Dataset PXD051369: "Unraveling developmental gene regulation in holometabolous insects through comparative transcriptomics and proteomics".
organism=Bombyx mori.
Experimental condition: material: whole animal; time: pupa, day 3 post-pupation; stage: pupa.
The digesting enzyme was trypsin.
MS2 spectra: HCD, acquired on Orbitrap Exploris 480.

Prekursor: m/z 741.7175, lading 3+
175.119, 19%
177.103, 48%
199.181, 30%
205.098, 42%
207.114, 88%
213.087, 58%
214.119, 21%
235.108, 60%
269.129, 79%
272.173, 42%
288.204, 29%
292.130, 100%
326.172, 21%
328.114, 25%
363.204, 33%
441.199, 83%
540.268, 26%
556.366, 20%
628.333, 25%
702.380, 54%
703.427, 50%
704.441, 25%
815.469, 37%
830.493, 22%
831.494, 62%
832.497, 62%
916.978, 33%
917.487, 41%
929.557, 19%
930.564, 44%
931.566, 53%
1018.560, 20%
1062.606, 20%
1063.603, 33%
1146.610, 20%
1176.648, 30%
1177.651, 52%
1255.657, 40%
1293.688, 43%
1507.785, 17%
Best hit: AYGVPDIDVFQTVDLWEKK (strong, 90%)
Molecular formula: C104H155N23O31
Calculated monoisotopic mass: 2222.1259 Da
Matched intensity: 34%
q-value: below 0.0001
Protein match: Transgelin (733016, Q1HPM4)
Location: 88-106
Protein's organism: Bombyx mori
Observed mass: 2222.131 Da
Order not fixed by the main ion series: A1-Y2, P5-I7, D8-V9, T12-K19
Fragment ions: y8 = 1018.560, y9 = 1146.610, y10 = 1293.688, y12 = 1507.785, y15²⁺ = 916.978, b2 = 235.108, b3 = 292.130, a2 = 207.114, PDI internal = 326.172, PDID internal = 441.199, PDIDV internal = 540.268, y15²⁺ 13C = 917.487